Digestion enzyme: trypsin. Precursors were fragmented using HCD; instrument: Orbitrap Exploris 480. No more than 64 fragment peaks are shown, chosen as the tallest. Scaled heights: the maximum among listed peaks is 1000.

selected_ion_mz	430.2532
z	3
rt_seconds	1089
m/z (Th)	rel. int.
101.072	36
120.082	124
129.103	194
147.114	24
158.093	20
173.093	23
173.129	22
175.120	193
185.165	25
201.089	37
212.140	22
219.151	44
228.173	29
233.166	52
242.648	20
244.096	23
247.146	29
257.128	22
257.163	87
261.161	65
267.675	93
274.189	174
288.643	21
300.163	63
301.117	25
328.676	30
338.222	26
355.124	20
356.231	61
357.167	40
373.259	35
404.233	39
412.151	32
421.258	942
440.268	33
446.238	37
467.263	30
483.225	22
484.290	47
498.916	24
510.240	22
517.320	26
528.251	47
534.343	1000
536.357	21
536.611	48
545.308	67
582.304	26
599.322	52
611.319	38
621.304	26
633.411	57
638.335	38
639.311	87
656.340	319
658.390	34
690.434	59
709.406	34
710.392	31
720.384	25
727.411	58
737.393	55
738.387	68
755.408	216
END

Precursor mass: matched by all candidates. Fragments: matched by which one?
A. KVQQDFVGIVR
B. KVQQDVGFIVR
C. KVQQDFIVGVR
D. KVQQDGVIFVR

D fits best. A count of matched b and y ions gives 10 for A, 13 for B, 10 for C and 17 for D.

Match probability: 99%
Explained peaks: 175.120: y1, 274.189: y2, 421.258: y3, 534.343: y4, 267.675: y4^2+, 633.411: y5, 690.434: y6, 467.263: y8^2+, 228.173: b2, 356.231: b3, 484.290: b4, 242.648: b4^2+, 599.322: b5, 300.163: b5^2+, 656.340: b6, 328.676: b6^2+, 755.408: b7, 158.093: y1-17, 257.163: y2-17, 404.233: y3-17, 517.320: y4-17, 338.222: b3-18, 638.335: b6-18, 639.311: b6-17, 737.393: b7-18, 738.387: b7-17, 727.411: a7, 219.151: int. FV-28, 233.166: int. IF-28, 244.096: int. QD, 247.146: int. FV, 257.128: int. QQ, 261.161: int. IF, 301.117: int. QDG, 101.072: immonium Q, 120.082: immonium F